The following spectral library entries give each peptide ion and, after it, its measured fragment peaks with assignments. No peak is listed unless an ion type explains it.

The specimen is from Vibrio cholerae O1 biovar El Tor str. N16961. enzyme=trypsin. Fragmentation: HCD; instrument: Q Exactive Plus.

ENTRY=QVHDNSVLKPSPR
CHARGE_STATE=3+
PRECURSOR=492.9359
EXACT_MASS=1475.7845
m/z;intensité;attribution
110.071;13;H immonium
175.118;6;y1
200.139;12;a2
210.123;4;b2-18
228.631;7;y4^2
242.185;7;int LK
253.092;5;int HD
255.144;7;y2-17
272.171;6;y2
292.678;2;y5^2
332.145;3;b6-18^2
348.165;4;b3-17
417.224;3;y11^3
438.245;7;y4-18
439.230;3;y4-17
454.168;2;int HDNS
456.255;100;y4
462.205;2;b4-18
463.190;3;b4-17
486.931;4;precursor-18^3
487.259;8;precursor-17^3
499.295;2;y9^2
556.806;6;y10^2
577.235;7;b5-17
584.349;19;y5
625.334;11;y11^2
663.283;7;b6-18
664.269;13;b6-17
681.292;4;b6
697.433;22;y6
762.350;9;b7-18
780.359;3;b7
796.501;2;y7
875.437;6;b8-18
876.425;6;b8-17
883.537;2;y8
997.575;4;y9
1112.600;4;y10
Certainty: firm